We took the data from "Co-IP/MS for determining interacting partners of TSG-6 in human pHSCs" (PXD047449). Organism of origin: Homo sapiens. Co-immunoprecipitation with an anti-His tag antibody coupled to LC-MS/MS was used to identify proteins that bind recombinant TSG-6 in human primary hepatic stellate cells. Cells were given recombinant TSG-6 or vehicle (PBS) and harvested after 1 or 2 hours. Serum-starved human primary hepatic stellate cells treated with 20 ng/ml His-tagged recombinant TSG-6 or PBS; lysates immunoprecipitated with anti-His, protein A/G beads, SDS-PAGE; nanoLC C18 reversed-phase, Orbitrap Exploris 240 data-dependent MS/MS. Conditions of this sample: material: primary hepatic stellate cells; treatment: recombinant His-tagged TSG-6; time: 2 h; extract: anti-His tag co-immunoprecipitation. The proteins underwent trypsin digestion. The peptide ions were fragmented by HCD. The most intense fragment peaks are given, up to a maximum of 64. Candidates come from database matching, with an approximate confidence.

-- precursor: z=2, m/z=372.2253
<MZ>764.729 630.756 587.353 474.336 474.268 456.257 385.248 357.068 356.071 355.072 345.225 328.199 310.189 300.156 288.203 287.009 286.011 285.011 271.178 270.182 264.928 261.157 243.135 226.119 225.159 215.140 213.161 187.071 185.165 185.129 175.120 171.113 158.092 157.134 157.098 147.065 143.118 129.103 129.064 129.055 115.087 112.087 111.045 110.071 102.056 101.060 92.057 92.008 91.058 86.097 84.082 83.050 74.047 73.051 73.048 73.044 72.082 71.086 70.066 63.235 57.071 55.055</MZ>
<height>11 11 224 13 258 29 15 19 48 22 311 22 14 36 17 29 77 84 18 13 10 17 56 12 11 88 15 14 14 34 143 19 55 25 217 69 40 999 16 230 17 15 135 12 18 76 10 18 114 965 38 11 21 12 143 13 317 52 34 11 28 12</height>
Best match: GVLEGIR
Match probability: 98%
Modifications: none; Chemical formula: C32H58N10O10; Calculated mass: 742.4337 Da; Mass error: +3.1 ppm; Explained intensity: 72%; Residues whose order the peaks leave open: G1-V2
Marked peaks:
175.12,y1+
288.20,y2+
345.23,y3+
474.27,y4+
587.35,y5+
157.10,b2+
270.18,b3+
158.09,y1-NH3+
271.18,y2-NH3+
328.20,y3-NH3+
456.26,y4-H2O+
129.10,a2+
143.12,int. GI-CO
171.11,int. GI
185.17,int. VL-CO
187.07,int. EG
213.16,int. VL
215.14,int. LE-CO
243.14,int. LE
300.16,int. LEG
72.08,immonium V
86.10,immonium L/I
102.06,immonium E
112.09,immonium R-NH3